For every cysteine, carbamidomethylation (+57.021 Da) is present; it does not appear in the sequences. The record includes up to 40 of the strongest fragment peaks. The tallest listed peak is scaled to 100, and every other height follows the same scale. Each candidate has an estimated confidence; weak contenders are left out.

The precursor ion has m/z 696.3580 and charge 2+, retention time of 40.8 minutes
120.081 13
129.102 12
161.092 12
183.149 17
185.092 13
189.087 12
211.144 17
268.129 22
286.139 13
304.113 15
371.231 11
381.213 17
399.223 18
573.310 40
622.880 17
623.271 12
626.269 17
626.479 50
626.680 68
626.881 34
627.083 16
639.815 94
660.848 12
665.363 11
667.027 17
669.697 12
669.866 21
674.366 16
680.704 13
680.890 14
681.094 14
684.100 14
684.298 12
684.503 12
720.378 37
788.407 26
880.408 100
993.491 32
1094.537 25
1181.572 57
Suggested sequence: IPSTICFGQGAAR[+14.0157], probability 99%
Modifications: methylation on R13; Chemical formula: C60H98N18O18S; Mass error: -0.9 ppm; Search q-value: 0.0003; From protein: Zinc finger protein 511 (ZNF511, Q8NB15); Protein's organism: Homo sapiens; Order not shown by the fragments: G8-R13
Fragment ions: 573.31: y6+, 720.38: y7+, 880.41: y8+, 993.49: y9+, 1094.54: y10+, 1181.57: y11+, 639.82: y12++, 211.14: b2+, 399.22: b4+, 381.21: b4-H2O+, 183.15: a2+, 371.23: a4+, 161.09: ST-CO internal, 185.09: PS internal, 189.09: ST internal, 268.13: PST-H2O internal, 286.14: PST internal, 120.08: imm F

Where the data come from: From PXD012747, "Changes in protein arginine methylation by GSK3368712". The sample was sourced from Homo sapiens. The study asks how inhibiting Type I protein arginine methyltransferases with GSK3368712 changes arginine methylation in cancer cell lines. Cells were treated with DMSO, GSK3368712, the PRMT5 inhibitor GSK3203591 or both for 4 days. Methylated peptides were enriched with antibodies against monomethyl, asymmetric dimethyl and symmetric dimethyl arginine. Digestion of the proteins employed trypsin. Fragmentation = HCD.